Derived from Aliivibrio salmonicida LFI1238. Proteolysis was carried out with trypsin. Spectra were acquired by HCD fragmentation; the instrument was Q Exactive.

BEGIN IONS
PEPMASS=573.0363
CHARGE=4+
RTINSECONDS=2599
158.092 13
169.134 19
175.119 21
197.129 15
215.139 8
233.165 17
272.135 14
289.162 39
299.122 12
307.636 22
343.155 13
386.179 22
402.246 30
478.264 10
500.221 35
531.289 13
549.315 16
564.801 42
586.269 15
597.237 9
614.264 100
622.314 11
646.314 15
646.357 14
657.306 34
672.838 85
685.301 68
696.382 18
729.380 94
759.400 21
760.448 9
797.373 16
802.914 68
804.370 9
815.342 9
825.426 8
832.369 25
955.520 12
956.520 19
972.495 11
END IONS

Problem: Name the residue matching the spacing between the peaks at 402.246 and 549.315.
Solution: For a gap of 147.069, the match is phenylalanine (F), with residue mass 147.068.

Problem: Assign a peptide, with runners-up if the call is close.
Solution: RNDNNAFITDRFEFFIGGR
ID confidence: 0.99
Next best: none in contention

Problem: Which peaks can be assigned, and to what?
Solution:
mz,ion
175.119,y1
289.162,y3
402.246,y4
549.315,y5
696.382,y6
825.426,y7
972.495,y8
564.801,y9^2+
622.314,y10^2+
672.838,y11^2+
729.380,y12^2+
802.914,y13^2+
386.179,b3
500.221,b4
614.264,b5
307.636,b5^2+
685.301,b6
343.155,b6^2+
832.369,b7
797.373,b13^2+
158.092,y1-17
272.135,y3-17
597.237,b5-17
299.122,b5-17^2+
815.342,b7-17
586.269,a5
657.306,a6
804.370,a7
197.129,internal-IT-18
215.139,internal-IT
Looks chimeric with: KFAGELLPVIDNLER, charge 3, m/z 571.99; its peaks: y4 531.289, y5 646.314, b6 646.357, y6 759.400, y8 955.520